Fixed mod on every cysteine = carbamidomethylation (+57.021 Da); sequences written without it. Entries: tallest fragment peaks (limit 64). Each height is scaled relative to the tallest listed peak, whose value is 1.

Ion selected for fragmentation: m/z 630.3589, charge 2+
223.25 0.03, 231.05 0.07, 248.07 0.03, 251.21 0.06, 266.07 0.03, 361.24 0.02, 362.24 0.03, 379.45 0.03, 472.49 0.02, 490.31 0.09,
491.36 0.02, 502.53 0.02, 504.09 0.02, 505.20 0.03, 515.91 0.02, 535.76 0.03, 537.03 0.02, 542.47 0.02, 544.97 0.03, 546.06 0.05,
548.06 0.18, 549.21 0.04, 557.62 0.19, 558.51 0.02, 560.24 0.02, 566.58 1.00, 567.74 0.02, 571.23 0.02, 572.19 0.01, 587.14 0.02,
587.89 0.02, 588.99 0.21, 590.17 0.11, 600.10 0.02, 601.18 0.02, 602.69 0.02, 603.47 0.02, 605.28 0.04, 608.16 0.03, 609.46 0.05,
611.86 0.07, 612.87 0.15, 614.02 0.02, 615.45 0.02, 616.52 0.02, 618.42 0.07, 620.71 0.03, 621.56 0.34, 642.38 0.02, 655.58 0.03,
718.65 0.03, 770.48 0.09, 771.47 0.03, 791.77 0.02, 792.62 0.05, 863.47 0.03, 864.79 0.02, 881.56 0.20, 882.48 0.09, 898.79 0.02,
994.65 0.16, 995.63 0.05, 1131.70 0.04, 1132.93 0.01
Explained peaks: y4 = 490.31, y7 = 881.56, y8 = 994.65, y9 = 1131.70, y9^2+ = 566.58, b3 = 379.45, b4 = 542.47, b5 = 655.58, b6 = 770.48, y7-H2O = 863.47, b9^2+ or y9-H2O^2+ = 557.62, p-H2O^2+ = 621.56, y4 M+1 = 491.36, b6 M+1 = 771.47, y7 M+1 = 882.48
Possible sequences: {"KHIYIDKNTK": "99%"}
Mods: none
Molecular formula: C57H94N16O16
Calculated mass: 1258.7034 Da
Share of listed intensity explained: 55%
Bonds covered: 6 of 9
Observed mass: 1258.703 Da
Residues whose order the peaks leave open: K7-K10

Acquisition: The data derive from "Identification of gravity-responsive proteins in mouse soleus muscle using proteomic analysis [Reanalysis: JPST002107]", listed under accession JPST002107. Sample origin: Mus musculus. The protease here was trypsin. Run on LTQ Orbitrap Elite, fragmented with CID. Fragments were measured at unit resolution, so match them within 0.5 m/z.